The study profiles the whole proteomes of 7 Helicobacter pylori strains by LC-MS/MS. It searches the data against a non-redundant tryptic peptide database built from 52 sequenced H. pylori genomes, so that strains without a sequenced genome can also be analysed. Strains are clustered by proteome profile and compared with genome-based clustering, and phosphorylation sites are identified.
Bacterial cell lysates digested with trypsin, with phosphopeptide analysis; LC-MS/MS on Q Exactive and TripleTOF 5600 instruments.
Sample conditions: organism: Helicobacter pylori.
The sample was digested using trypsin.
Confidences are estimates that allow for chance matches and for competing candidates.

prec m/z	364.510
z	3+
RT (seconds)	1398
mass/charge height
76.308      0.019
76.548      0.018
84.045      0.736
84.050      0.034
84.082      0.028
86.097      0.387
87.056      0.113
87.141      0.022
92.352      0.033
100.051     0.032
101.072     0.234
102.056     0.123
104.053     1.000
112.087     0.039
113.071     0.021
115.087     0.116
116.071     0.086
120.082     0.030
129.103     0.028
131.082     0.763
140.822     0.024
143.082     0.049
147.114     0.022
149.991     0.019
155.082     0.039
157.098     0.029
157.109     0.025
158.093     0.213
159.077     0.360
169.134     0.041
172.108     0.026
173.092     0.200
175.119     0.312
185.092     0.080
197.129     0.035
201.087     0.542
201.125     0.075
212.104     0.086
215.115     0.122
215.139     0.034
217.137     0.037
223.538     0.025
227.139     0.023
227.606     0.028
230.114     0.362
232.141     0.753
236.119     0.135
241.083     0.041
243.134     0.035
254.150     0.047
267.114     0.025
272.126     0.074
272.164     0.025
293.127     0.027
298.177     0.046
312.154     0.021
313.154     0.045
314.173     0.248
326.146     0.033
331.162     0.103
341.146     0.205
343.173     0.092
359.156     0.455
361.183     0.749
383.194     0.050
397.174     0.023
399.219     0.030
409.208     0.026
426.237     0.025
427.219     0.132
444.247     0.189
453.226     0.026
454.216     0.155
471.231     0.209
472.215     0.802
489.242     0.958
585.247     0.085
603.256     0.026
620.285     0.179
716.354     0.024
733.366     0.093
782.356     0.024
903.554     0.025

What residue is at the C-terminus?
R, arginine.

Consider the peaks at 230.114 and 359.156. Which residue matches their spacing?
Delta = 129.042; match: glutamate (E) (residue mass 129.043).

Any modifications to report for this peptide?
No, none.

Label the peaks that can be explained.
175.119 -> y1+, 232.141 -> y2+, 361.183 -> y3+, 489.242 -> y4+, 620.285 -> y5+, 733.366 -> y6+, 159.077 -> b2+, 230.114 -> b3+, 359.156 -> b4+, 157.109 -> y1-H2O+, 158.093 -> y1-NH3+, 215.115 -> y2-NH3+, 343.173 -> y3-H2O+, 471.231 -> y4-H2O+, 472.215 -> y4-NH3+, 236.119 -> y4-H2O++, 603.256 -> y5-NH3+, 212.104 -> b3-H2O+, 341.146 -> b4-H2O+, 131.082 -> a2+, 331.162 -> a4+, 115.087 -> internal AA-CO, 143.082 -> internal AA, 173.092 -> internal AE-CO, 201.087 -> internal AE, 215.139 -> internal EL-CO, 243.134 -> internal EL, 272.126 -> internal AAE, 314.173 -> internal AEL, 84.045 -> Imm-E-H2O, 86.097 -> Imm-L/I, 101.072 -> Imm-Q, 102.056 -> Imm-E, 104.053 -> Imm-M, 112.087 -> Imm-R-NH3

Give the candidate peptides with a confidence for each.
{"SAAELMQEGR": 0.99}

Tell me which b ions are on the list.
b2, b3 and b4.